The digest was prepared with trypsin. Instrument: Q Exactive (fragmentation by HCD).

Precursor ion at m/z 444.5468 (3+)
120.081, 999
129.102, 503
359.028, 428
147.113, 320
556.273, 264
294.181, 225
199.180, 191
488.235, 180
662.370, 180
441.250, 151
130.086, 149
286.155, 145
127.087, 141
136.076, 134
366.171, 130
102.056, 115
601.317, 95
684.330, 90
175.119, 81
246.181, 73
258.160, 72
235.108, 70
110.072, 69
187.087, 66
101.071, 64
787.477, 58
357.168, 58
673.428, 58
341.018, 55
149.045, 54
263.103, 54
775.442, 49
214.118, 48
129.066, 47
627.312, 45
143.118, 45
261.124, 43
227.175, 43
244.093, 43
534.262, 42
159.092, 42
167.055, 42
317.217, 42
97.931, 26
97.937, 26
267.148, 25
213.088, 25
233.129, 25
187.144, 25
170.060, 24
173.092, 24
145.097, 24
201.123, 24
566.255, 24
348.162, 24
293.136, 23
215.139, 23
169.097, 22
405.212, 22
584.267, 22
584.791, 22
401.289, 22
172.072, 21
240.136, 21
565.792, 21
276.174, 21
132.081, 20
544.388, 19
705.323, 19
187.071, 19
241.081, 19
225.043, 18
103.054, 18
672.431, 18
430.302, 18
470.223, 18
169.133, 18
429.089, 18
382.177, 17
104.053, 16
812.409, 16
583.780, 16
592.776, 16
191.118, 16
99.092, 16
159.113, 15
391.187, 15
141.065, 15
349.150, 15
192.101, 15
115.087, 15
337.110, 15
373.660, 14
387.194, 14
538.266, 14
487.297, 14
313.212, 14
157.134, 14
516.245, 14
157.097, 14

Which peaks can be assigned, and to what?
147.113 (y1 +K), 294.181 (y2 +F), 441.250 (y3 +F), 556.273 (y4 +D), 627.312 (y5 +A), 684.330 (y6 +G), 592.776 (y10²⁺), 276.174 (b2 +FK), 405.212 (b3 +E), 534.262 (b4 +E), 705.323 (b6 +NG), 129.102 (y1-H2O), 130.086 (y1-NH3), 538.266 (y4-H2O), 583.780 (y10-H2O²⁺), 258.160 (b2-H2O), 516.245 (b4-H2O), 584.267 (b10-H2O²⁺), 244.093 (internal-GAD), 102.056 (imm(E)), 120.081 (imm(F))

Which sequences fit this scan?
FKEENGADFFK, probability 99%

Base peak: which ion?
m/z 120.081 represents imm(F), namely the immonium ion of phenylalanine.

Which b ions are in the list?
b2, b3, b4 and b6.

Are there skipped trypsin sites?
Total missed: 1 (after K2).